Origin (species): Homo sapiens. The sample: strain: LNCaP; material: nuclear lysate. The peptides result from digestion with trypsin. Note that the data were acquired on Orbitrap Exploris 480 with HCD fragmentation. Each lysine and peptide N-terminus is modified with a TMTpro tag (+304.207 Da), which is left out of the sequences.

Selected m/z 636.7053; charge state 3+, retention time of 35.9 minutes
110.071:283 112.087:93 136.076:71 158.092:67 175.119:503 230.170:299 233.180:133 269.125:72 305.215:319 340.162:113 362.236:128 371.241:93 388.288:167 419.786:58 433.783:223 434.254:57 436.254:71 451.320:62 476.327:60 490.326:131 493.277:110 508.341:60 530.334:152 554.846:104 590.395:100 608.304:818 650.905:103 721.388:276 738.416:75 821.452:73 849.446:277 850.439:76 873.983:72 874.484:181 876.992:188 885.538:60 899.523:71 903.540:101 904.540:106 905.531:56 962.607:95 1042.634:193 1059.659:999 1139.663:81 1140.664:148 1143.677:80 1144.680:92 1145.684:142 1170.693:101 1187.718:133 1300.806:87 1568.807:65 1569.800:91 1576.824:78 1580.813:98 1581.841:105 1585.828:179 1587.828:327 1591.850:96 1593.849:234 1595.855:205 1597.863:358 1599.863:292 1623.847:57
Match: GMDLQPGNALKR 99%
PTMs: only the fixed ones
Explained intensity: 46%
Backbone bonds with an ion: 7 of 11
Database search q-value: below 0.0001
From protein: Leucine-rich repeat-containing protein 47 (LRRC47, Q8N1G4)
Stretches of unproven order: G7-K11
What each peak is:
y7	1059.659
b3	608.304
y1	175.119
cleaved tag	305.215
b5	849.446
b4	721.388
y7-17	1042.634
y7^2	530.334
y8	1187.718
b1	362.236
PGNA internal	340.162
b2	493.277
y9^2	650.905
y8-17	1170.693
y2-17	590.395
y6	962.607
R-17 immonium	112.087
y9	1300.806
a5	821.452
PGN internal	269.125
y1-17	158.092